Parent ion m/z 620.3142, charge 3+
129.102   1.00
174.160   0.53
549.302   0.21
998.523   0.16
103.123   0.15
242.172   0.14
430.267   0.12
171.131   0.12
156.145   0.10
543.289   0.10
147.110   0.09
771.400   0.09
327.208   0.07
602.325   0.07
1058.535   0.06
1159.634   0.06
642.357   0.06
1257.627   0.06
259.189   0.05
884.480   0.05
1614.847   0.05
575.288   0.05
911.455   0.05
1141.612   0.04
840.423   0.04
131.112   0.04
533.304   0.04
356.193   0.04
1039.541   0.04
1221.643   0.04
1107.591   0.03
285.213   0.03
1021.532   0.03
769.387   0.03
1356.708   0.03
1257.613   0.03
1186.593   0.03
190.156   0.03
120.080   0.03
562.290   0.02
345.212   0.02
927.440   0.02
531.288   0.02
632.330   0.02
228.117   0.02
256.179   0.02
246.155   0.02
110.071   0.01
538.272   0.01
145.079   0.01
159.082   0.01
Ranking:
* IGSSSAVAQFAAHSDPSVK (99%)
Modified residues: none | Chemical formula: C80H127N23O28 | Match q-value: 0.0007 | Measured neutral mass: 1857.921 Da | Order taken from the database: I1-A6, S14-D15, P16-V18
Ions assigned: y1-H2O = 129.10, y4 = 430.27, y1 = 147.11, b7 = 602.33, y10 = 1058.54, y12 = 1257.63, y9 = 911.46, y8 = 840.42, y7 = 769.39, y13 = 1356.71, y11 = 1186.59, imm F = 120.08, y6 = 632.33, imm H = 110.07

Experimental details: Peptides were produced with trypsin as the protease.